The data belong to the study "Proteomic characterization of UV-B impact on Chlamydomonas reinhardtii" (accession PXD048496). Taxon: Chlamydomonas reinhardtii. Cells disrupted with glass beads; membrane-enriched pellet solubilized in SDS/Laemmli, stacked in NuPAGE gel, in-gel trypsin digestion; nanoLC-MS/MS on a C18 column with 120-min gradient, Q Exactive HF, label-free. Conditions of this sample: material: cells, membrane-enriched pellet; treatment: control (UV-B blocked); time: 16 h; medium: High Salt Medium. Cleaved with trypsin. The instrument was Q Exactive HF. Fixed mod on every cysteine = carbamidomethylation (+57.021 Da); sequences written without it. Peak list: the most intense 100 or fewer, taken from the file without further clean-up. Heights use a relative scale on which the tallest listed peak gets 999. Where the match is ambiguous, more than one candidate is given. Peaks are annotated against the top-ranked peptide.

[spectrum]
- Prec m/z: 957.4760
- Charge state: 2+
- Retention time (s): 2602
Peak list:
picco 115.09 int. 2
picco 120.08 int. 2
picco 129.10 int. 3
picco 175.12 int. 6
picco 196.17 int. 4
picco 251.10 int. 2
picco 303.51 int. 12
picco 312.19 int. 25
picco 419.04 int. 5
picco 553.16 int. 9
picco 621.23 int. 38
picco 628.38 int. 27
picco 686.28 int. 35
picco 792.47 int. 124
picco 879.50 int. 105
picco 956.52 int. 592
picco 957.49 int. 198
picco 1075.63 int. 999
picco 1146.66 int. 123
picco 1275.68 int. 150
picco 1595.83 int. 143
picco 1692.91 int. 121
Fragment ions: 120.08 = F immonium, 621.23 = b6-H2O, 792.47 = y8, 879.50 = y9, 1075.63 = y11, 1146.66 = y12
Matches:
#1 EGASFM[+15.9949]EAPVSPVGPVRAP (confidence 90%)
Modified residues: oxidation on M6 | Formula: C84H132N22O27S | Theoretical neutral mass: 1912.9353 Da | Error: +1.1 ppm | Backbone bonds with an ion: 4 of 18 | Residues whose order the peaks leave open: E1-E7, P9-V10, P12-P19